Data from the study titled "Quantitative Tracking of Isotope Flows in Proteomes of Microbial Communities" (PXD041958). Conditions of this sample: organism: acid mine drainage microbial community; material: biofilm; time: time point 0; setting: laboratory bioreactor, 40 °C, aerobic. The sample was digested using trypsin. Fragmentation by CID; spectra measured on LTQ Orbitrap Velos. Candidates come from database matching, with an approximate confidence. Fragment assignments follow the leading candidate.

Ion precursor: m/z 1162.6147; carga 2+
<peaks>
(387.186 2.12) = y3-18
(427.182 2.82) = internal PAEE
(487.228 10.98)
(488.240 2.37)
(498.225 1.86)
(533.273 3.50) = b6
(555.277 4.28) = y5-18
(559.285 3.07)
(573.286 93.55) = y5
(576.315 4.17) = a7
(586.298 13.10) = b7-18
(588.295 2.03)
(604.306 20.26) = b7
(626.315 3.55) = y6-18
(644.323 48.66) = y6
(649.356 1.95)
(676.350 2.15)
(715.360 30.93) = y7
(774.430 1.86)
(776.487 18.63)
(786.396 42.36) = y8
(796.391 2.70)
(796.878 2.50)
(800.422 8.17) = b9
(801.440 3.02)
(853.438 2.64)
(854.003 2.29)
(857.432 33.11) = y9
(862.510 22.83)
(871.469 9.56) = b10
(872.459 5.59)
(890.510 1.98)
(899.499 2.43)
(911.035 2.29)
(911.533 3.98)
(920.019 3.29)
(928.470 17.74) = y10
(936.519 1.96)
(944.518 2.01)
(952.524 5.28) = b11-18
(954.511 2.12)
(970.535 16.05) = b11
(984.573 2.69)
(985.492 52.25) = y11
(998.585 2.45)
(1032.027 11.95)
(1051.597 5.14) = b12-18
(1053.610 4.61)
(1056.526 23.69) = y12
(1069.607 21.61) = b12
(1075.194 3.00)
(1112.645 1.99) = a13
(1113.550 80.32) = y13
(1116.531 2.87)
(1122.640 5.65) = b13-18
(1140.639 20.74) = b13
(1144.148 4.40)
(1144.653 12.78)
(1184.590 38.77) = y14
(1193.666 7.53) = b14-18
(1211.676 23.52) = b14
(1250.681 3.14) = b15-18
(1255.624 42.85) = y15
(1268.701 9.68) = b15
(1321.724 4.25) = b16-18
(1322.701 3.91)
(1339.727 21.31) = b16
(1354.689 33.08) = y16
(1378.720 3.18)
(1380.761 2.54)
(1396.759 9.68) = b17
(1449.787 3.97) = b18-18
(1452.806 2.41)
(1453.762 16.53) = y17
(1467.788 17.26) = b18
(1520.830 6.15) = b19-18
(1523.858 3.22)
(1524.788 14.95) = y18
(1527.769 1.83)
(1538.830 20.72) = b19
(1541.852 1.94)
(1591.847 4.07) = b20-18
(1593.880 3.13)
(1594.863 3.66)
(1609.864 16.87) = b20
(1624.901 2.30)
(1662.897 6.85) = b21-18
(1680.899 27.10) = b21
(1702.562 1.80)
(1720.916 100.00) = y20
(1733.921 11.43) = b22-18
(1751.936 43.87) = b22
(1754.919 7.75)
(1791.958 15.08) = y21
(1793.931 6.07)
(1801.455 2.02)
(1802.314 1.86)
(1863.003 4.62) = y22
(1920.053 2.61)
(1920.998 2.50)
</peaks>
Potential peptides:
- FGVSAAAPVAVVAAGAGAAAAAPAEEK: 0.99
Mods: none | Molecular formula: C103H166N28O33 | Calculated monoisotopic mass: 2323.2172 Da | Precursor mass error: -1.0 ppm | Matched intensity: 84% | Bonds covered: 17 of 26 | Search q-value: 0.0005 | Measured neutral mass: 2323.215 Da